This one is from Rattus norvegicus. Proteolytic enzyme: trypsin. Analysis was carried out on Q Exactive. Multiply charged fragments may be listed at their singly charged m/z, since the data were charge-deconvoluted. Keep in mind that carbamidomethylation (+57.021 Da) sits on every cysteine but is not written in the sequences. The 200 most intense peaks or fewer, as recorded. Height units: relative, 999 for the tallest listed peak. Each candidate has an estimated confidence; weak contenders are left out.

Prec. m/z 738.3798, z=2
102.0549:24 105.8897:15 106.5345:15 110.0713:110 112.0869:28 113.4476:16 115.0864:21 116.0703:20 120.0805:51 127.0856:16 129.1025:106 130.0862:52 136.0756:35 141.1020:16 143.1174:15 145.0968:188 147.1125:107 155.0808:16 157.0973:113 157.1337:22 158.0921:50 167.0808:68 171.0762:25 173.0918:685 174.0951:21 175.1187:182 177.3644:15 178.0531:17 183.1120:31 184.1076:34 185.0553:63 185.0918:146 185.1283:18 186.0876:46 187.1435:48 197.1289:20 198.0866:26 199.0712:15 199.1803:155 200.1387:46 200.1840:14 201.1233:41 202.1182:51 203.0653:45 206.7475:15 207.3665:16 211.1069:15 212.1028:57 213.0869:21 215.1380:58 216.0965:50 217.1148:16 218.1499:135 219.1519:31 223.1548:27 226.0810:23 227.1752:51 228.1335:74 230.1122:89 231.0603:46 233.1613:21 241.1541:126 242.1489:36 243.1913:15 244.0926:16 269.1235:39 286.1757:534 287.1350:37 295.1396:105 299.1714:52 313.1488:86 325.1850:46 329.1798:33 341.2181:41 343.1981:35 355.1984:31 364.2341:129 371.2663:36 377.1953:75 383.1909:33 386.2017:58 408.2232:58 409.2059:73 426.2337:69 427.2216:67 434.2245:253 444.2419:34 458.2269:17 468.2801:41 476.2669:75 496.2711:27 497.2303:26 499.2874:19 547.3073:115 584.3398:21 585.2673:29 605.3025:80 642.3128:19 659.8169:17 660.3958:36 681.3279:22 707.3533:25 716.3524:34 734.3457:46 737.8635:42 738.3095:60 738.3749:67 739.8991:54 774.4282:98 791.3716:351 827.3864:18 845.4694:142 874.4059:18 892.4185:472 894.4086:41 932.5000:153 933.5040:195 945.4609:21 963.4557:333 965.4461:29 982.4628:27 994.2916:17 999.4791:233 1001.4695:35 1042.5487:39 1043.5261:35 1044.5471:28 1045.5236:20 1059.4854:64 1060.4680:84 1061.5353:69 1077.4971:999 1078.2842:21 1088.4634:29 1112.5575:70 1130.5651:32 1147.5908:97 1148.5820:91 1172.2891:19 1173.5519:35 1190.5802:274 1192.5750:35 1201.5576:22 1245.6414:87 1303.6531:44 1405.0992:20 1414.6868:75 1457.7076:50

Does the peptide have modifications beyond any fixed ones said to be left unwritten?
Modifications to report: none.

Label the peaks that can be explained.
y1: 175.12
y3: 377.20
y4: 476.27
y5: 605.30
y6: 734.35
y7: 791.37
y8: 892.42
y9: 963.46
y10: 1077.50
y11: 1190.58
b2: 173.09
b3: 286.18
b6: 584.34
y1-NH3: 158.09
y8-H2O: 874.41
y10-H2O: 1059.49
y10-NH3: 1060.47
y11-NH3: 1173.55
b2-H2O: 155.08
b5-NH3: 496.27
a2: 145.10
precursor++: 738.37
internal AL-CO: 157.13
internal AL: 185.13
internal NA: 186.09
internal LI-CO: 199.18
internal IN-CO: 200.14
internal ATG-H2O: 212.10
internal LI: 227.18
internal IN: 228.13
internal ATG: 230.11
internal NAT-H2O: 269.12
internal NAT: 287.14
internal INA: 299.17
internal LIN: 341.22
E immonium: 102.05
R-NH3 immonium: 112.09
b2 isotope: 174.10
internal LI-CO isotope: 200.18

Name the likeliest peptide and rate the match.
TALINATGEEVAMR
Probability correct: 99%

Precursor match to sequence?
Expected m/z 738.3798; deviation 0.0 ppm.

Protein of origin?
Prelamin-A/C (Lmna, P48679), residues 528 to 541; the same sequence is also encoded elsewhere (other genes: 1).

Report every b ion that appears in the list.
b2, b3 and b6.

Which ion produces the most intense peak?
m/z 1077.4971 is assigned as y10, that is, the last 10 residues (NATGEEVAMR), charge 1+.